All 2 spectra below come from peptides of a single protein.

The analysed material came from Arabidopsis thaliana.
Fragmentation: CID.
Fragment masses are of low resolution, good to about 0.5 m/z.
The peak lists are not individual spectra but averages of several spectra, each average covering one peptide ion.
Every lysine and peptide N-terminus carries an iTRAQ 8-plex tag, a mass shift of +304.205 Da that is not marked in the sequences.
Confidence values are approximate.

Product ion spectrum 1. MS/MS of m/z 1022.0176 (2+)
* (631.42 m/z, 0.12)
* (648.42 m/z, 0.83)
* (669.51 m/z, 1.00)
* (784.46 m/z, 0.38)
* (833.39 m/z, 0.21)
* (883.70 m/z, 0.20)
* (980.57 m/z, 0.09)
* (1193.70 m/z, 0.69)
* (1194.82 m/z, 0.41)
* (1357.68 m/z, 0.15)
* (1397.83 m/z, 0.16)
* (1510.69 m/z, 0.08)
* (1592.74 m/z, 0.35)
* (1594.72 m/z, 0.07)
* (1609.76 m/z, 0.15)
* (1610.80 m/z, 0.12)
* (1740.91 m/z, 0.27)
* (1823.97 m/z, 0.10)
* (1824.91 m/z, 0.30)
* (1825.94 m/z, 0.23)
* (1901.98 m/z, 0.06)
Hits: {"NNDSDFYVDFAK": "99%"}
Fragment annotation:
* (631.42 m/z, 0.12) (b3-NH3)
* (648.42 m/z, 0.83) (b3)
* (669.51 m/z, 1.00) (y3)
* (784.46 m/z, 0.38) (y4)
* (833.39 m/z, 0.21) (b5-NH3)
* (883.70 m/z, 0.20) (y5)
* (980.57 m/z, 0.09) (b6-NH3)
* (1193.70 m/z, 0.69) (y7)
* (1194.82 m/z, 0.41) (y7 M+1)
* (1357.68 m/z, 0.15) (b9-NH3)
* (1397.83 m/z, 0.16) (?)
* (1510.69 m/z, 0.08) (y10)
* (1592.74 m/z, 0.35) (b11)
* (1594.72 m/z, 0.07) (?)
* (1609.76 m/z, 0.15) (?)
* (1610.80 m/z, 0.12) (?)
* (1740.91 m/z, 0.27) (?)
* (1823.97 m/z, 0.10) (?)
* (1824.91 m/z, 0.30) (?)
* (1825.94 m/z, 0.23) (?)
* (1901.98 m/z, 0.06) (?)

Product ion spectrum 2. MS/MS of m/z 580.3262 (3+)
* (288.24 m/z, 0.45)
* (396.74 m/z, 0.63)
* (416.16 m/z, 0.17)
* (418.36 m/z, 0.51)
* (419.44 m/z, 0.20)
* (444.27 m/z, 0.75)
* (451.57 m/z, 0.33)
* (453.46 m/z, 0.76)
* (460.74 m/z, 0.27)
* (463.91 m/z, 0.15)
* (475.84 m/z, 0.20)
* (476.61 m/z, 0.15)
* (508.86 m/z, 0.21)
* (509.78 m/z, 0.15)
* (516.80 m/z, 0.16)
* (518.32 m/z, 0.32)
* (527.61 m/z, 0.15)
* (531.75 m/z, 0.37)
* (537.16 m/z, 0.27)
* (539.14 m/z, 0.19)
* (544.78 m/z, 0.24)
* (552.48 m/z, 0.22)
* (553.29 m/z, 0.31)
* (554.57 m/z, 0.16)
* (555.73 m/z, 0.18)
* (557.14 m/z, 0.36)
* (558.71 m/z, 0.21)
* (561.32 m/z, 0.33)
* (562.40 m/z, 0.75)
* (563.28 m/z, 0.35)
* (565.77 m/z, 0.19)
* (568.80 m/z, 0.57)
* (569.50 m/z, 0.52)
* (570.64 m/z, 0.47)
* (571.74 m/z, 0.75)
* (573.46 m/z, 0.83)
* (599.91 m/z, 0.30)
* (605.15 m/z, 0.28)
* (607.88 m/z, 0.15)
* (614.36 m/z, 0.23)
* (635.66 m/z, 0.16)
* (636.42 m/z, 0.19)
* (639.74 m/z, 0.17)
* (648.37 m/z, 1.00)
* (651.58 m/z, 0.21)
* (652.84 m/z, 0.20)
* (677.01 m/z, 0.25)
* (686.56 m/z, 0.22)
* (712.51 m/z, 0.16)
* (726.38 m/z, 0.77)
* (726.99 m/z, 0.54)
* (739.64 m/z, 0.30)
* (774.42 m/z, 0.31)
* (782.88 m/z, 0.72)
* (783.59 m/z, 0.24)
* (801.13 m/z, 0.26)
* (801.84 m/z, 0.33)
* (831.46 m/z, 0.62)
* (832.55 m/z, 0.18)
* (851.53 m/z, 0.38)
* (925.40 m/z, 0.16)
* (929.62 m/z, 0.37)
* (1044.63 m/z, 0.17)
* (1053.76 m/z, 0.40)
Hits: {"LYGTAQDIEGVIR": "99%"}
Fragment annotation:
* (288.24 m/z, 0.45) (y2)
* (396.74 m/z, 0.63) (?)
* (416.16 m/z, 0.17) (?)
* (418.36 m/z, 0.51) (b1)
* (419.44 m/z, 0.20) (b1 M+1)
* (444.27 m/z, 0.75) (y4)
* (451.57 m/z, 0.33) (?)
* (453.46 m/z, 0.76) (?)
* (460.74 m/z, 0.27) (?)
* (463.91 m/z, 0.15) (?)
* (475.84 m/z, 0.20) (?)
* (476.61 m/z, 0.15) (?)
* (508.86 m/z, 0.21) (?)
* (509.78 m/z, 0.15) (?)
* (516.80 m/z, 0.16) (?)
* (518.32 m/z, 0.32) (?)
* (527.61 m/z, 0.15) (b7^2+)
* (531.75 m/z, 0.37) (?)
* (537.16 m/z, 0.27) (?)
* (539.14 m/z, 0.19) (?)
* (544.78 m/z, 0.24) (?)
* (552.48 m/z, 0.22) (?)
* (553.29 m/z, 0.31) (?)
* (554.57 m/z, 0.16) (?)
* (555.73 m/z, 0.18) (?)
* (557.14 m/z, 0.36) (?)
* (558.71 m/z, 0.21) (?)
* (561.32 m/z, 0.33) (?)
* (562.40 m/z, 0.75) (?)
* (563.28 m/z, 0.35) (?)
* (565.77 m/z, 0.19) (?)
* (568.80 m/z, 0.57) (?)
* (569.50 m/z, 0.52) (?)
* (570.64 m/z, 0.47) (?)
* (571.74 m/z, 0.75) (?)
* (573.46 m/z, 0.83) (y5)
* (599.91 m/z, 0.30) (?)
* (605.15 m/z, 0.28) (?)
* (607.88 m/z, 0.15) (?)
* (614.36 m/z, 0.23) (?)
* (635.66 m/z, 0.16) (?)
* (636.42 m/z, 0.19) (?)
* (639.74 m/z, 0.17) (?)
* (648.37 m/z, 1.00) (b9^2+)
* (651.58 m/z, 0.21) (?)
* (652.84 m/z, 0.20) (?)
* (677.01 m/z, 0.25) (b10^2+)
* (686.56 m/z, 0.22) (y6)
* (712.51 m/z, 0.16) (?)
* (726.38 m/z, 0.77) (b11^2+)
* (726.99 m/z, 0.54) (?)
* (739.64 m/z, 0.30) (b4)
* (774.42 m/z, 0.31) (?)
* (782.88 m/z, 0.72) (b12^2+)
* (783.59 m/z, 0.24) (?)
* (801.13 m/z, 0.26) (?)
* (801.84 m/z, 0.33) (?)
* (831.46 m/z, 0.62) (?)
* (832.55 m/z, 0.18) (?)
* (851.53 m/z, 0.38) (?)
* (925.40 m/z, 0.16) (?)
* (929.62 m/z, 0.37) (y8)
* (1044.63 m/z, 0.17) (?)
* (1053.76 m/z, 0.40) (b7)

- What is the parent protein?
  Alpha-glucan water dikinase 1, chloroplastic (GWD1, Q9SAC6).

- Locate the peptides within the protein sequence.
  NNDSDFYVDFAK (467-478), LYGTAQDIEGVIR (1374-1386).

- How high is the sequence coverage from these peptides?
  They cover 25 of 1399 residues (2%).